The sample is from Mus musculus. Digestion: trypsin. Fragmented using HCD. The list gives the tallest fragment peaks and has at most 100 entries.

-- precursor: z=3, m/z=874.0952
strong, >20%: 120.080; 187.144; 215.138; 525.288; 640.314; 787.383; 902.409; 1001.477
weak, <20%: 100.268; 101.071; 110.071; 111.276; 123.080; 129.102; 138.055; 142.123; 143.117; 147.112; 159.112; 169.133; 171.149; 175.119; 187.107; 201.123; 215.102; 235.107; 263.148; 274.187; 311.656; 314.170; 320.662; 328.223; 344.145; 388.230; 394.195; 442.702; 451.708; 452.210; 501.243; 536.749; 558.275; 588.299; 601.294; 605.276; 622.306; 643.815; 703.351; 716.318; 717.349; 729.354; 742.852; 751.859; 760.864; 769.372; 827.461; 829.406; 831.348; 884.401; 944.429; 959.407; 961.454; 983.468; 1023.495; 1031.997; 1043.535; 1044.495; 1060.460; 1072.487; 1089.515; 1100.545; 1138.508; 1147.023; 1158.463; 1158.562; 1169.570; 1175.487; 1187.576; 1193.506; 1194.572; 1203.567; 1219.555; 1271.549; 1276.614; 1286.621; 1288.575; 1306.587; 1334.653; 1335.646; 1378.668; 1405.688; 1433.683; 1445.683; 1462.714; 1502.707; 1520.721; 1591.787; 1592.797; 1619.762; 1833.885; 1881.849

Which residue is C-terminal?
That is arginine (R).

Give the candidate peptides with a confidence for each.
* TILDDLRTDDQFSVVDFN(deam)HNVR, confident

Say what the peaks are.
{"Q immonium": 101.071, "H immonium": 110.071, "F immonium": 120.080, "internal SV-CO": 159.112, "y_1": 175.119, "internal SV": 187.107, "a_2": 187.144, "internal VD": 215.102, "b_2": 215.138, "internal FS": 235.107, "y_4++": 263.148, "y_2": 274.187, "internal VVD": 314.170, "y_5++": 320.662, "b_3": 328.223, "internal LDD": 344.145, "y_3": 388.230, "y_6++": 394.195, "y_7-H2O++": 442.702, "y_7++": 451.708, "y_8++": 501.243, "y_4": 525.288, "b_5": 558.275, "y_5": 640.314, "b_11++": 643.815, "b_12++": 717.349, "b_13-H2O++": 751.859, "b_13++": 760.864, "y_6": 787.383, "b_7": 827.461, "y_7-H2O": 884.401, "y_7": 902.409, "y_8-H2O": 983.468, "y_8": 1001.477, "y_17++": 1031.997, "b_9": 1043.535, "y_18++": 1089.515, "y_9": 1100.545, "y_19-NH3++": 1138.508, "y_19++": 1147.023, "b_10": 1158.562, "y_10-H2O": 1169.570, "y_10": 1187.576, "y_20-H2O++": 1194.572, "y_20++": 1203.567, "b_11": 1286.621, "y_11": 1334.653, "y_11 isotope": 1335.646, "a_12": 1405.688, "b_12": 1433.683, "y_12-NH3": 1445.683, "y_12": 1462.714, "b_13-H2O": 1502.707, "b_13": 1520.721, "b_16": 1833.885}

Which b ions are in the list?
b2, b3, b5, b7, b9, b10, b11, b12, b13 and b16.

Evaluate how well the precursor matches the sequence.
Calculated m/z: 874.0928; error: +2.8 ppm.

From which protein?
Inter-alpha-trypsin inhibitor heavy chain H2 (Itih2, Q61703), residues 335 to 356.